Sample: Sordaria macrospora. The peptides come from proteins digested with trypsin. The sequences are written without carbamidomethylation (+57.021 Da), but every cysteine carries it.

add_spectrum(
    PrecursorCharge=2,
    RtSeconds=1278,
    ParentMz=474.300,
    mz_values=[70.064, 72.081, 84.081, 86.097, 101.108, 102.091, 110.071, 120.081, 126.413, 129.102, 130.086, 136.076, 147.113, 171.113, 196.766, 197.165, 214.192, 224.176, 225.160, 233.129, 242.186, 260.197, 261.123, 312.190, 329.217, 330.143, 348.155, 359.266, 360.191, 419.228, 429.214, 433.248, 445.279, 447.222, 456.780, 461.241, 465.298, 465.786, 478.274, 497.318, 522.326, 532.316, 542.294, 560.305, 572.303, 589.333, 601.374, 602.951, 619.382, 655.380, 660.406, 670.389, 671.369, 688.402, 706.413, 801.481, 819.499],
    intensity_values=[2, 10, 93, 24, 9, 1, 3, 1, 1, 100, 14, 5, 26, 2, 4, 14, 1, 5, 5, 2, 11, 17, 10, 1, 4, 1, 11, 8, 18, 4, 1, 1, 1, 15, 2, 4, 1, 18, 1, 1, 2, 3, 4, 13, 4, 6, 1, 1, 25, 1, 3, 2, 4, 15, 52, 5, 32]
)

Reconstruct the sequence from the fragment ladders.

Precursor (2+) at m/z 474.300: neutral mass 946.585 Da.

y-ion series, C-terminus onward, starting at 19.018 (water plus a proton):
y1 147.113: +128.095 = K
y2 260.197: +113.084 = L/I
y3 359.266: +99.069 = V
y4 522.326: +163.060 = Y
y5 619.382: +97.056 = P
y6 706.413: +87.031 = S
y7 819.499: +113.086 = L/I
From the final y ion to the whole peptide (MH+): 128.09 = K

b series (read from the N-terminus; start 1.007, a proton):
b2 242.186: +241.179 = a gap that may be K + L/I (this step gives no order)
b3 329.217: +87.031 = S
b5 589.333: +260.116 = a gap that may be L/I + M(+15.99), or P + Y (this step gives no order)
b6 688.402: +99.069 = V
b7 801.481: +113.079 = L/I
Remainder from the last b ion to MH+ minus water: 128.10 = K

The peptide that matches is KLSPYVLK, with a calculated mass of 946.585 Da. Telling L from I takes more than these masses.

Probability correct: 99%
Interpreted peaks: 129.102: y1-H2O+, 84.081: immonium K-NH3, 706.413: y6+, 819.499: y7+, 147.113: y1+, 619.382: y5+, 86.097: immonium L/I, 465.786: precursor-NH3++, 360.191: internal PYV, 260.197: y2+, 688.402: b6+, 447.222: internal SPYV, 130.086: y1-NH3+, 242.186: b2+, 348.155: internal SPY, 261.123: internal PY, 72.081: immonium V, 101.108: a1+, 359.266: y3+, 589.333: b5+, 225.160: b2-NH3+, 224.176: b2-H2O+, 136.076: immonium Y, 801.481: b7+, 671.369: b6-NH3+, 329.217: b3+, 572.303: b5-NH3+, 461.241: internal LSPY, 660.406: a6+, 522.326: y4+, 70.064: immonium P, 233.129: internal PY-CO, 670.389: b6-H2O+, 214.192: a2+, 312.190: b3-NH3+, 330.143: internal SPY-H2O, 465.298: precursor-H2O++